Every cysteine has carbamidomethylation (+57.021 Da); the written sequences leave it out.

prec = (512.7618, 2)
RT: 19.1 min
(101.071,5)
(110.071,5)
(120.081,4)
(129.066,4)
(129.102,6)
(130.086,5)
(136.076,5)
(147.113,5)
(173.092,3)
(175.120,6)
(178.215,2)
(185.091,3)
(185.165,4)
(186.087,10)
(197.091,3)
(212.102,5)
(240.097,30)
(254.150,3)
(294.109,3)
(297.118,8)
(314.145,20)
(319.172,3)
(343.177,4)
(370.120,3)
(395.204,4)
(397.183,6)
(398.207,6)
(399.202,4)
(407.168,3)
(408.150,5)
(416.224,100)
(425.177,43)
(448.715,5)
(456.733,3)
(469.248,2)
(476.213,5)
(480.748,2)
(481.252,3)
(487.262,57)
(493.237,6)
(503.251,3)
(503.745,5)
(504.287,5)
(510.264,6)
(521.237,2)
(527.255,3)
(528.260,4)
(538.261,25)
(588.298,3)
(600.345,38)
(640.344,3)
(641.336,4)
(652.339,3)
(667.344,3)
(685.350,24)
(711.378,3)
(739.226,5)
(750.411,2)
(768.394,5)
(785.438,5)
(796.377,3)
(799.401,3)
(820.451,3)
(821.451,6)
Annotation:
* 175.120 = y1 +R
* 319.172 = y3 +GS
* 416.224 = y4 +P
* 487.262 = y5 +A
* 600.345 = y6 +L
* 240.097 = b2 +(pyro)-QQ
* 297.118 = b3 +G
* 425.177 = b4 +Q
* 538.261 = b5 +L
* 398.207 = y4-H2O
* 399.202 = y4-NH3
* 469.248 = y5-H2O
* 711.378 = y7-NH3
* 768.394 = y8-NH3
* 407.168 = b4-H2O
* 408.150 = b4-NH3
* 521.237 = b5-NH3
* 212.102 = a2
* 397.183 = a4
* 510.264 = a5
* 186.087 = int. QG
* 314.145 = int. QGQ
* 101.071 = imm(Q)
Proposed sequence: (pyro)-QQGQLAPGSR
Assignment confidence: 0.99
Mods: cyclisation to pyroglutamate on the N-terminus; Formula: C42H69N15O15; Calculated mass: 1023.5098 Da; Matched intensity: 69%; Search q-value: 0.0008; Measured neutral mass: 1023.509 Da

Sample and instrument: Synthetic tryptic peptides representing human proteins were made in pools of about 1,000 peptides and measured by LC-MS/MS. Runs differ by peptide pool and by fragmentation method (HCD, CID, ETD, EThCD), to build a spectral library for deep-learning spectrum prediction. Sample conditions: run type: standard; material: synthetic tryptic peptide pool. The peptide ions were fragmented by HCD; the mass spectrometer was Orbitrap Fusion ETD. The sample consists of synthetic peptides.